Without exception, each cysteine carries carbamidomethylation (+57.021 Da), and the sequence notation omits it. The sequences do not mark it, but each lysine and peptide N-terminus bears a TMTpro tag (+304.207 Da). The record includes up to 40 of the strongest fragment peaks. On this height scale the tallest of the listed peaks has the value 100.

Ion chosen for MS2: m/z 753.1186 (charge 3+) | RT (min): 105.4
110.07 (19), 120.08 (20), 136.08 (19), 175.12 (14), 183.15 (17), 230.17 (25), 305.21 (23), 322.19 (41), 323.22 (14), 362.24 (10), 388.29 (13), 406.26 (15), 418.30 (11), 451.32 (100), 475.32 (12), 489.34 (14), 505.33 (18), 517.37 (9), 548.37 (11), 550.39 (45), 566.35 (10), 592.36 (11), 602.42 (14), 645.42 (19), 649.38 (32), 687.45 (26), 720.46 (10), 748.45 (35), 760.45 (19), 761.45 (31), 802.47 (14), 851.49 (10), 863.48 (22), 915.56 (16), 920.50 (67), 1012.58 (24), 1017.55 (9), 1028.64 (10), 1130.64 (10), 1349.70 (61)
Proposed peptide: TVSGVN(deam)GPLVILDHVK [very high]
Calculated monoisotopic mass: 2256.3339 Da; Mass error: +0.0 ppm; Cleavages seen: 15 of 15; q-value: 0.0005; Protein's organism: Mus musculus; Neutral mass: 2256.334 Da; Order not shown by the fragments: none
Ion assignments: {"y1+": 451.32, "y2+": 550.39, "y3+": 687.45, "y4+": 802.47, "y5+": 915.56, "y6+": 1028.64, "b1+": 406.26, "b2+": 505.33, "b3+": 592.36, "b4+": 649.38, "b5+": 748.45, "b6+": 863.48, "b7+": 920.50, "b8+": 1017.55, "b9+": 1130.64, "a5+": 720.46, "Imm-H": 110.07, "whole tag": 305.21}

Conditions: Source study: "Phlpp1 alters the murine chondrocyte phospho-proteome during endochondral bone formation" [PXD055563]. Material from Mus musculus was analysed. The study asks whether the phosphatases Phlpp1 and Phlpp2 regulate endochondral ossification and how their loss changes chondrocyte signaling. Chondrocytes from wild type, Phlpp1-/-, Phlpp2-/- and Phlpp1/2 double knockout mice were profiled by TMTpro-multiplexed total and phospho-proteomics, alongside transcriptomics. Experimental condition: material: chondrocytes; extract: total protein (unenriched); fraction: 08. Proteolytic enzyme: trypsin. Tandem mass spectra were obtained on Orbitrap Fusion Lumos.